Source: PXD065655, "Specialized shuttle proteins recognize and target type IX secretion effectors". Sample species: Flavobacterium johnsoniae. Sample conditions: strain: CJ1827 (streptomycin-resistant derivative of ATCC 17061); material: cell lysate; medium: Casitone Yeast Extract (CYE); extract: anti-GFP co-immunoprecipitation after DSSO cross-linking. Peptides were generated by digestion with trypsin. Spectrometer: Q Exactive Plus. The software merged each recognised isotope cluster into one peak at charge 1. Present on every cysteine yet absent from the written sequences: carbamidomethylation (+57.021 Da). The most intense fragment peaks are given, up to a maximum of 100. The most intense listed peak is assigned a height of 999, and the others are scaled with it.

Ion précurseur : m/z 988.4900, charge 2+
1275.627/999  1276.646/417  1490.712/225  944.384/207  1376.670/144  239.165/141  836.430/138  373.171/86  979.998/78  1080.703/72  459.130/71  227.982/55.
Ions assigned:
836.430	y7
1275.627	y11
1376.670	y12
1490.712	y13
373.171	b4
Call: VSADINTPLNDDNTALFR
Certainty: probable
Alternative assignments: none found
Mods: none | Monoisotopic mass: 1974.9647 Da | Cleavages seen: 5 of 17 | Protein: Iron complex outermembrane recepter protein (SAMN05444388_11291, A0A1M5TY00) | Protein positions: 267-284 | Order not fixed by the main ion series: V1-D4, P8-D11, D12-R18